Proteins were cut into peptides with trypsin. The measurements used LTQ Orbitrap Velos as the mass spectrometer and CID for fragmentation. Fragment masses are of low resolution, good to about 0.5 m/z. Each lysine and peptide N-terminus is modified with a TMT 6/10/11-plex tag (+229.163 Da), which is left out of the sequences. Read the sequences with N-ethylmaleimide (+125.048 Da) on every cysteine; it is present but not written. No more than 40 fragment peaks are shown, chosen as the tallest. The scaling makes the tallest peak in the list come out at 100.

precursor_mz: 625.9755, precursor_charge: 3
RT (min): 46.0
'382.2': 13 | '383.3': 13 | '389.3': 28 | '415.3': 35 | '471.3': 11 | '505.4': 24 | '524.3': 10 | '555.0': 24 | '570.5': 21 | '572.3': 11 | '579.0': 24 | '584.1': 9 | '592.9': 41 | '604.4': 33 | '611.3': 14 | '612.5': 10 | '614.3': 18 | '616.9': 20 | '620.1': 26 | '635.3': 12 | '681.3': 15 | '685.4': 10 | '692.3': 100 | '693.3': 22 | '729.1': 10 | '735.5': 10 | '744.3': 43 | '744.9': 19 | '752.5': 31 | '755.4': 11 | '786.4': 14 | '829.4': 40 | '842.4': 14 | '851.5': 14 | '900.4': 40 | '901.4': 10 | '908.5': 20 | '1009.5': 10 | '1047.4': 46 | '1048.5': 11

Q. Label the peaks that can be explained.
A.
| m/z | ion |
|---|---|
| 389.3 | y3 +LTR |
| 635.3 | y5 +MD |
| 692.3 | y6 +G |
| 829.4 | y7 +H |
| 415.3 | y7^2 |
| 572.3 | b2 +NC |
| 685.4 | b3 +L |
| 786.4 | b4 +T |
| 900.4 | b5 +N |
| 1047.4 | b6 +F |
| 524.3 | b6^2 |
| 592.9 | b7^2 +H |
| 744.3 | b10^2 +GMD |
| 851.5 | b12^2 +LT |
| 735.5 | b10-H2O^2 |
| 842.4 | b12-H2O^2 |
| 620.1 | p-H2O^3 |
| 693.3 | y6 M+1 |
| 901.4 | b5 M+1 |
| 1048.5 | b6 M+1 |

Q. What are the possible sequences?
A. NCLTNFHGMDLTR
How sure: 99%